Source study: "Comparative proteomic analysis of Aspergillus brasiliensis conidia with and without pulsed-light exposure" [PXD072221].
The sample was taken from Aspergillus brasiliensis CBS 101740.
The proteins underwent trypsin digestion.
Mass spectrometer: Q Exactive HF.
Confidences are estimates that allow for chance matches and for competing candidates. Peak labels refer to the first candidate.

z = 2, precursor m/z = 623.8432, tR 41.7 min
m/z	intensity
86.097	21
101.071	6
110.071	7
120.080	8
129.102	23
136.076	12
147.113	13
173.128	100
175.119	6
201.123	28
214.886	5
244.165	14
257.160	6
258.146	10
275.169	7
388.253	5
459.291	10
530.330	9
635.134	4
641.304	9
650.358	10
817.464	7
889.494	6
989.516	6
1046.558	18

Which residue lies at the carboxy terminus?
K = lysine.

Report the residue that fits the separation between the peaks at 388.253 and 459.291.
Peak-to-peak difference 71.038; matches alanine (A), residue mass 71.037.

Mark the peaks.
147.113: y1 | 275.169: y2 | 388.253: y3 | 459.291: y4 | 530.330: y5 | 817.464: y7 | 1046.558: y10 | 201.123: b2 | 258.146: b3 | 129.102: y1-H2O | 257.160: y2-H2O | 173.128: a2 | 86.097: immonium L/I | 101.071: immonium Q

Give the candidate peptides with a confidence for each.
TVGTATWAAIQK
Assignment confidence: 0.99

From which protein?
Uncharacterized protein (ASPBRDRAFT_129606, A0A1L9UDM2), residues 211 to 222.

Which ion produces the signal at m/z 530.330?
m/z 530.330 = y5; the last 5 residues (AAIQK), charge 1+.